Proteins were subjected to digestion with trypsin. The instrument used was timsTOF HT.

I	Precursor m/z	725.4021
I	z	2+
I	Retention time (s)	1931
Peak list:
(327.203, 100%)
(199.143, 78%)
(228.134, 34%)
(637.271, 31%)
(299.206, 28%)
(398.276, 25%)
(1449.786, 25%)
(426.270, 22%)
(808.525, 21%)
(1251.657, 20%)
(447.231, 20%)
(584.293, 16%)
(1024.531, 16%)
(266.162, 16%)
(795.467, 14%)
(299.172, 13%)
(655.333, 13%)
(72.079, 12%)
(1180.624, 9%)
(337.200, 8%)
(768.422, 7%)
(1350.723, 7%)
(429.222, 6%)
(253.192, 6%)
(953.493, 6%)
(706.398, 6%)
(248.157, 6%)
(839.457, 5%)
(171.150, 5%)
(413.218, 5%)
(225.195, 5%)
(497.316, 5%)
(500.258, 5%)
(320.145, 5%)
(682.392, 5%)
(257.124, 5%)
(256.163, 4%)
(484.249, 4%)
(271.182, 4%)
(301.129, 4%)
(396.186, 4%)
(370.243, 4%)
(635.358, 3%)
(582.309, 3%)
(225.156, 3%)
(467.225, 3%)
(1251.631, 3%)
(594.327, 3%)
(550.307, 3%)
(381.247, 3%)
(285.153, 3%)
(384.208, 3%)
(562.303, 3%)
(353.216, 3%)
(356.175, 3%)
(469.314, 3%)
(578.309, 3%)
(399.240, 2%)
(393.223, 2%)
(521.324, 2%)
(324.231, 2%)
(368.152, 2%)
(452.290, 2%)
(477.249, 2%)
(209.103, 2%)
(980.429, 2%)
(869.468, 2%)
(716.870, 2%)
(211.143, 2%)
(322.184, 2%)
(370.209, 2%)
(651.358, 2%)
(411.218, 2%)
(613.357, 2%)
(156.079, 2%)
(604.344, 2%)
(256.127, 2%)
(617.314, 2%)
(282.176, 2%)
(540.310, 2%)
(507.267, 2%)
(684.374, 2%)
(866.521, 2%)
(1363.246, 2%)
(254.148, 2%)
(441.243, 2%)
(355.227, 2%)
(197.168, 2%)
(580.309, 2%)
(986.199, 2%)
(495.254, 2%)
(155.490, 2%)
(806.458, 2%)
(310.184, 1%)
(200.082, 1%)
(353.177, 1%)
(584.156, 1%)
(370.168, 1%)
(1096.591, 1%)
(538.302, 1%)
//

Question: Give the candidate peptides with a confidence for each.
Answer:
* VVAGVANALAHKYH - 99%

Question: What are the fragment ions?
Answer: 327.20 b4; 199.14 b2; 228.13 int. VAG; 299.21 a4; 398.28 a5; 1449.79 parent; 426.27 b5; 1251.66 y12; 447.23 y3; 584.29 y4; 1024.53 y9; 266.16 int. HK; 795.47 b9; 299.17 int. NAL; 655.33 y5; 72.08 V immonium; 1180.62 y11; 337.20 int. AHK; 768.42 y6; 1350.72 y13; 429.22 y3-H2O; 953.49 y8; 839.46 y7; 171.15 a2; 497.32 b6; 500.26 int. AHKY; 682.39 b8; 257.12 int. ANA; 256.16 int. ALA; 301.13 y2-H2O; 582.31 y11-NH3++; 594.33 b7-NH3; 285.15 int. VAN; 562.30 y10++; 469.31 a6; 393.22 int. ALAH; 477.25 y8++; 209.10 int. AH; 322.18 int. LAH; 370.21 int. ANAL; 156.08 y1; 866.52 b10

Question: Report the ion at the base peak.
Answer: The peak at m/z 327.203 is assigned to b4, which represents the first 4 residues (VVAG), charge 1+.

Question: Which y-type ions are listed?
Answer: y1, y3, y4, y5, y6, y7, y8, y9, y10, y11, y12 and y13.

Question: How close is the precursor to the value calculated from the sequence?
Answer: +0.6 ppm, based on a calculated m/z of 725.4017.

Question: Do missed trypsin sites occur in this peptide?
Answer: 1 skipped, after K12.